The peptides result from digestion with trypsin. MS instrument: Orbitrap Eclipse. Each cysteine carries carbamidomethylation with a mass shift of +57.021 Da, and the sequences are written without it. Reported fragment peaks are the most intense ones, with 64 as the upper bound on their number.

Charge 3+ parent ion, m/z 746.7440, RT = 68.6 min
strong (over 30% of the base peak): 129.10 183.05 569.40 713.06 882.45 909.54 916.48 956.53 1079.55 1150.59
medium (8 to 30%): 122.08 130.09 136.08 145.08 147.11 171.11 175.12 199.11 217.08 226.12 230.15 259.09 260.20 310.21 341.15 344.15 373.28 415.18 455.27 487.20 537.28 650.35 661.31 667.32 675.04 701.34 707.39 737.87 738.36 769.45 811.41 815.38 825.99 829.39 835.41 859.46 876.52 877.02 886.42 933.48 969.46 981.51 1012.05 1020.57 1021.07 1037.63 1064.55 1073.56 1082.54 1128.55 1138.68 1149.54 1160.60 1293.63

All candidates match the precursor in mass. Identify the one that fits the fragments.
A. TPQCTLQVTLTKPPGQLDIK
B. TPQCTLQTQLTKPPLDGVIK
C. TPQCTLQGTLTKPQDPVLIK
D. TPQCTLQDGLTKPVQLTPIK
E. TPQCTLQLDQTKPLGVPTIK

C, that is, TPQCTLQGTLTKPQDPVLIK. Matching the b and y ions to the spectrum gives 11 for A, 11 for B, 20 for C, 11 for D and 11 for E.

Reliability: 99%
Annotated peaks:
y1-18: 129.10
y1-17: 130.09
y1: 147.11
a2: 171.11
b2: 199.11
int(PQ): 226.12
int(TK): 230.15
y2: 260.20
int(PVL): 310.21
int(PQD): 341.15
y3: 373.28
y8^2: 455.27
b4: 487.20
y5: 569.40
int(PQDPVL): 650.35
b6: 701.34
y19^3: 713.06
y14^2: 769.45
y15^2: 825.99
b7: 829.39
b15^2: 835.41
y16^2: 876.52
y16^2+i: 877.02
b8: 886.42
y8: 909.54
b17^2: 933.48
y17^2: 956.53
b9-18: 969.46
b18-17^2: 981.51
y18-17^2: 1012.05
y18^2: 1020.57
y18^2+i: 1021.07
y9: 1037.63
b10-18: 1082.54
y10: 1138.68